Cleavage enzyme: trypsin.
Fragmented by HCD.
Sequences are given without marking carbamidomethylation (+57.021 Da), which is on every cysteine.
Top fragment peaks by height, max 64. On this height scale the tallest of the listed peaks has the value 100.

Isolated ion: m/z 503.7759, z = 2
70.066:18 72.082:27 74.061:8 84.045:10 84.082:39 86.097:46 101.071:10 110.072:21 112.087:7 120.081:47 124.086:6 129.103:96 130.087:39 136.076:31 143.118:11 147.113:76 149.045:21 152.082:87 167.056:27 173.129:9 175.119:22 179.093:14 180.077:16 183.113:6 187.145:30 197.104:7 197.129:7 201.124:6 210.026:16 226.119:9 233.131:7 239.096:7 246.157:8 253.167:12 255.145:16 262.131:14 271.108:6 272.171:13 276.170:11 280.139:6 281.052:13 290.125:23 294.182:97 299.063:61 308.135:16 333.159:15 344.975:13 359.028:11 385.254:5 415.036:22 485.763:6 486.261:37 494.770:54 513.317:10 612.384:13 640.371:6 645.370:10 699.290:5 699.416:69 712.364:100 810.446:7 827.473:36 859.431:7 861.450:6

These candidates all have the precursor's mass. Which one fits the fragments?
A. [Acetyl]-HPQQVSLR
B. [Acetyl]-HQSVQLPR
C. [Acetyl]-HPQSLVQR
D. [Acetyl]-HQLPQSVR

The answer is B. Count the b and y ions that match: 3 for A, 9 for B, 3 for C and 5 for D.

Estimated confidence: probable
What each peak is: 175.119: y1; 272.171: y2; 385.254: y3; 513.317: y4; 612.384: y5; 699.416: y6; 827.473: y7; 180.077: b1; 308.135: b2; 255.145: y2-NH3; 810.446: y7-NH3; 290.125: b2-H2O; 152.082: a1; 280.139: a2; 494.770: precursor-H2O++; 70.066: imm(P); 72.082: imm(V); 84.045: imm(Q-NH3); 86.097: imm(L/I); 101.071: imm(Q); 110.072: imm(H); 112.087: imm(R-NH3)